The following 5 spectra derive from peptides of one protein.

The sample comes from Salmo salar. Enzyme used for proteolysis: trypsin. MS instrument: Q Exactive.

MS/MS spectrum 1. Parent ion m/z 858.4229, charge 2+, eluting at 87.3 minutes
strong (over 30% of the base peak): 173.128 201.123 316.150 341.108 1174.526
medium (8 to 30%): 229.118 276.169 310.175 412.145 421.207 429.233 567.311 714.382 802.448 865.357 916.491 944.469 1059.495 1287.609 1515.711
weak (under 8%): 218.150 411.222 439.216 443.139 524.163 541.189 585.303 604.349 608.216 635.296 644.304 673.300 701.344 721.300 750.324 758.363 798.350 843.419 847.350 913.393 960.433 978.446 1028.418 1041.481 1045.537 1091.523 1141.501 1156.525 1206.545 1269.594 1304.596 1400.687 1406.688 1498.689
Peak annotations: y2 +YK 310.175 | y3 +E 439.216 | y4 +K 567.311 | y5 +F 714.382 | y6 +E 843.419 | y7 +T 944.469 | y8 +D 1059.495 | y9 +D 1174.526 | y10 +L 1287.609 | y10^2+ 644.304 | y11 +L 1400.687 | y12 +D 1515.711 | y12^2+ 758.363 | b2 +SI 201.123 | b3 +D 316.150 | b4 +L 429.233 | y3-H2O 421.207 | y8-H2O 1041.481 | y9-H2O 1156.525 | y10-H2O 1269.594 | y10-H2O^2+ 635.296 | y12-NH3 1498.689 | b4-H2O 411.222 | a2 173.128 | internal-ID 229.118 | internal-FK 276.169
Match: SIDLLDDTEFKEYK 0.99

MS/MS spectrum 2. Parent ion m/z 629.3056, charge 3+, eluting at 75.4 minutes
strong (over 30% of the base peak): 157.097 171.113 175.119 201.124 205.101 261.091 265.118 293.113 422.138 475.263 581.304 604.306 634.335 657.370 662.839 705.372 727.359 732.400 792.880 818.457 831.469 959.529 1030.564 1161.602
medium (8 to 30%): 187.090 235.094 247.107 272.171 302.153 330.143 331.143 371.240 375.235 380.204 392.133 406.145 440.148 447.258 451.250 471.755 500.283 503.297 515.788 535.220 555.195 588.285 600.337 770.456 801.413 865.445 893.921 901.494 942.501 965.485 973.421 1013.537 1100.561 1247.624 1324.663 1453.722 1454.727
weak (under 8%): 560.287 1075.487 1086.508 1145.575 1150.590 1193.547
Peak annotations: y1 +R 175.119 | y4 +TAQ 475.263 | y5 +E 604.306 | y6 +K 732.400 | y7 +V 831.469 | y8 +Q 959.529 | y9 +A 1030.564 | y9^2+ 515.788 | y10 +M 1161.602 | y10^2+ 581.304 | y11 +Y 1324.663 | y11^2+ 662.839 | y12 +E 1453.722 | y12^2+ 727.359 | y13^2+ +M 792.880 | y15^2+ +AM 893.921 | b2 +VA 171.113 | b3 +M 302.153 | y8-NH3 942.501 | y8-NH3^2+ 471.755 | y9-NH3 1013.537 | internal-ME 261.091 | internal-EY-CO 265.118 | internal-EY 293.113 | internal-MAQ 331.143 | internal-MME 392.133 | internal-MMEY 555.195 | y12 isotope 1454.727
Match: VAMMEYMAQVKETAQR 0.99

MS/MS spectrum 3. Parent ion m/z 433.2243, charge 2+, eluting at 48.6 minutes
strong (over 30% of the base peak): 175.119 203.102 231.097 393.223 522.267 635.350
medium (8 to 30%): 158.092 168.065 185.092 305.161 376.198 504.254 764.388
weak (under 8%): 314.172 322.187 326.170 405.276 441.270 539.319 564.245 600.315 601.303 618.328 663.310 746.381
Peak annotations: y1 +R 175.119 | y2 +F 322.187 | y3 +A 393.223 | y4 +E 522.267 | y5 +L 635.350 | y6 +E 764.388 | b2 +TE 231.097 | y1-NH3 158.092 | y2-NH3 305.161 | y3-NH3 376.198 | y4-H2O 504.254 | y5-NH3 618.328 | y6-H2O 746.381 | b3-H2O 326.170 | a2 203.102 | internal-LEA 314.172
Match: TELEAFR 0.99

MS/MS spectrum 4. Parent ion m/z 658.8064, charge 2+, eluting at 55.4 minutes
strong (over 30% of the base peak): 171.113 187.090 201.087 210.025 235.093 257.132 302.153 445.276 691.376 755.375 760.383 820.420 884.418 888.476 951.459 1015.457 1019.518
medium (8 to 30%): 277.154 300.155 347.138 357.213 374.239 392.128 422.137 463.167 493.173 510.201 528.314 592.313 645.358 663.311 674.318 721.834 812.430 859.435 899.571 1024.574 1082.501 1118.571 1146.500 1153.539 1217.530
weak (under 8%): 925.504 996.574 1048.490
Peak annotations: y3 +QVK 374.239 | y4 +A 445.276 | y5 +M(ox) 592.313 | y6 +Y 755.375 | y7 +E 884.418 | y8 +M 1015.457 | y9 +M 1146.500 | y10 +A 1217.530 | b2 +VA 171.113 | b3 +M 302.153 | y3-NH3 357.213 | y5-CH4SO 528.314 | y6-CH4SO 691.376 | y7-CH4SO 820.420 | y8-CH4SO 951.459 | y9-CH4SO 1082.501 | y10-CH4SO 1153.539 | internal-M(ox)AQ 347.138 | internal-MME 392.128 | internal-AMME 463.167 | internal-YM(ox)AQ 510.201
Match: VAMMEYM(ox)AQVK 0.99

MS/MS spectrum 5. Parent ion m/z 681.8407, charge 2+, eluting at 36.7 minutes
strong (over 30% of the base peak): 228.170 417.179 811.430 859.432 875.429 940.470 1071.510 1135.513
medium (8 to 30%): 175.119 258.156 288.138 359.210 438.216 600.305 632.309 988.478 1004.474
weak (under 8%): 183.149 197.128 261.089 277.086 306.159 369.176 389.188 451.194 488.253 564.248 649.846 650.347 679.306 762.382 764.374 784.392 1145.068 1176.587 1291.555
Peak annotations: y1 +R 175.119 | y3 +EM(ox) 451.194 | y5 +VE 679.306 | y7 +PV 875.429 | y7^2+ 438.216 | y8 +E 1004.474 | y9 +M 1135.513 | y10^2+ +K 632.309 | b2 +VK 228.170 | b3 +M 359.210 | b4 +E 488.253 | y2-CH4SO 258.156 | y7-CH4SO 811.430 | y8-CH4SO 940.470 | y9-CH4SO 1071.510 | y10-CH4SO^2+ 600.305 | precursor-CH4SO^2+ 649.846 | precursor-CH4SO^2+ isotope 650.347
Match: VKMEPVVEEM(ox)R 0.99

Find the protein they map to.
Apolipoprotein A-I (APOA1, B5XBH3).

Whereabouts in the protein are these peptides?
VAMMEYMAQVK (34-44), VAMMEYMAQVKETAQR (34-49), SIDLLDDTEFKEYK (50-63), TELEAFR (152-158), VKMEPVVEEMR (159-169).

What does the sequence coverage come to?
48 of 262 residues (18%).